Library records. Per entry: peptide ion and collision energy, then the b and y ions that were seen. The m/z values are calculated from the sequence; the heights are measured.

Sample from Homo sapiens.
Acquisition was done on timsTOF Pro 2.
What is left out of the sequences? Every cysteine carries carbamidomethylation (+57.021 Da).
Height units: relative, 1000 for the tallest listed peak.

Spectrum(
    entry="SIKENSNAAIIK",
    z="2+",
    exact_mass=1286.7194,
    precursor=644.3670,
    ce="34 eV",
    data=[(515.355, 647, "y5"), (716.430, 637, "y7"), (773.379, 480, "b7"), (830.473, 1000, "y8"), (844.416, 843, "b8"), (959.516, 853, "y9"), (1028.537, 686, "b10"), (1087.611, 745, "y10")]
)

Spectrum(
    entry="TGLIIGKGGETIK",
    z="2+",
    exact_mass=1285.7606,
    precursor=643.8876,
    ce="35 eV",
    data=[(260.197, 241, "y2"), (272.160, 599, "b3"), (361.245, 260, "y3"), (385.245, 404, "b4"), (498.329, 312, "b5"), (547.309, 238, "y5"), (555.350, 260, "b6"), (604.330, 100, "y6"), (732.425, 165, "y7"), (789.446, 1000, "y8"), (902.531, 246, "y9"), (926.531, 144, "b10"), (1015.615, 129, "y10"), (1027.578, 29, "b11"), (1128.699, 24, "y11"), (1140.662, 214, "b12")]
)

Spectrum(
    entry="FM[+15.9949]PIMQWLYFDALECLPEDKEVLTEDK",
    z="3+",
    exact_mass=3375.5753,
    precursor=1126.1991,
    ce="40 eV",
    data=[(295.111, 859, "b2"), (392.164, 669, "b3"), (505.248, 636, "b4"), (605.314, 198, "y5"), (764.347, 438, "b6"), (950.426, 521, "b7"), (1063.510, 438, "b8"), (1214.085, 686, "y20^2+"), (1226.574, 521, "b9"), (1307.125, 1000, "y21^2+"), (1415.726, 74, "y12"), (1541.743, 479, "y25^2+")]
)

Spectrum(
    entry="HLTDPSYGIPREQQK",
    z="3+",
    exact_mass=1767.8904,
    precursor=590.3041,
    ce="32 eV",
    data=[(251.150, 639, "b2"), (275.171, 599, "y2"), (393.217, 693, "y6^2+"), (403.230, 535, "y3"), (449.759, 361, "y7^2+"), (467.225, 634, "b4"), (478.270, 579, "y8^2+"), (559.801, 530, "y9^2+"), (564.278, 139, "b5"), (603.317, 436, "y10^2+"), (619.320, 312, "b11^2+"), (651.310, 951, "b6"), (651.844, 970, "y11^2+"), (683.841, 436, "b12^2+"), (688.374, 129, "y5"), (709.357, 549, "y12^2+"), (747.870, 381, "b13^2+"), (759.881, 1000, "y13^2+"), (785.426, 911, "y6"), (814.373, 322, "b7"), (816.423, 718, "y14^2+"), (871.394, 624, "b8"), (898.510, 406, "y7"), (955.532, 257, "y8"), (984.479, 218, "b9"), (1081.531, 337, "b10"), (1118.595, 426, "y9"), (1205.627, 342, "y10"), (1302.680, 292, "y11")]
)

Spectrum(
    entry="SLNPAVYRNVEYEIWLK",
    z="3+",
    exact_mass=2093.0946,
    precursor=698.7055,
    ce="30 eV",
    data=[(315.166, 262, "b3"), (412.219, 433, "b4"), (582.325, 512, "b6"), (597.314, 437, "y9^2+"), (756.896, 329, "y11^2+"), (806.430, 52, "y12^2+"), (841.949, 433, "y13^2+"), (851.466, 385, "y6"), (890.475, 1000, "y14^2+"), (917.960, 635, "b15^2+"), (947.497, 440, "y15^2+"), (980.509, 472, "y7")]
)

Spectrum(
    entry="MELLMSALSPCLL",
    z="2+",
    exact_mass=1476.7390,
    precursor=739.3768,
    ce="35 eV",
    data=[(245.186, 426, "y2"), (261.090, 417, "b2"), (374.174, 476, "b3"), (405.217, 254, "y3"), (487.258, 210, "b4"), (502.269, 1000, "y4"), (589.301, 260, "y5"), (618.299, 296, "b5"), (702.385, 234, "y6"), (705.331, 107, "b6"), (776.368, 163, "b7"), (860.455, 92, "y8"), (889.452, 331, "b8"), (976.484, 186, "b9"), (1104.579, 213, "y10"), (1233.568, 192, "b11")]
)

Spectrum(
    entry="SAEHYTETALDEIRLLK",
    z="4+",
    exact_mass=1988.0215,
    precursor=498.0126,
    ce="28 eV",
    data=[(386.258, 615, "y6^2+"), (425.178, 541, "b4"), (443.771, 609, "y7^2+"), (500.313, 1000, "y8^2+"), (529.382, 149, "y4"), (535.832, 428, "y9^2+"), (586.356, 888, "y10^2+"), (588.241, 534, "b5"), (642.466, 422, "y5"), (650.877, 708, "y11^2+"), (689.289, 255, "b6"), (771.509, 876, "y6"), (782.933, 733, "y13^2+"), (818.332, 385, "b7"), (886.536, 969, "y7"), (919.379, 292, "b8"), (999.620, 323, "y8"), (1070.657, 311, "y9")]
)

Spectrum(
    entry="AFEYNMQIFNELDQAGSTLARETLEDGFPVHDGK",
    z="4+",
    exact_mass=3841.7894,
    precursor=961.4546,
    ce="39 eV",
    data=[(219.113, 634, "b2"), (348.155, 380, "b3"), (625.262, 563, "b5"), (652.341, 472, "y6"), (756.302, 521, "b6"), (835.910, 697, "y15^2+"), (856.431, 500, "y8"), (884.361, 380, "b7"), (942.976, 1000, "y17^2+"), (971.458, 197, "y9"), (986.492, 718, "y18^2+"), (997.445, 761, "b8"), (1015.003, 774, "y19^2+"), (1050.521, 880, "y20^2+"), (1114.551, 578, "y21^2+"), (1172.064, 655, "y22^2+"), (1213.585, 408, "y11"), (1293.128, 979, "y24^2+"), (1350.149, 352, "y25^2+"), (1423.683, 662, "y26^2+"), (1436.677, 458, "b25^2+")]
)

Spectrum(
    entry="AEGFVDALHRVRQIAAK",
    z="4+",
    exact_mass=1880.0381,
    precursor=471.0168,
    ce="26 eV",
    data=[(402.271, 28, "y4"), (539.833, 287, "y9^2+"), (598.315, 176, "b11^2+"), (631.894, 256, "y11^2+"), (689.407, 1000, "y12^2+"), (738.942, 874, "y13^2+"), (812.476, 463, "y14^2+"), (832.455, 398, "b15^2+"), (840.986, 306, "y15^2+"), (905.508, 111, "y16^2+")]
)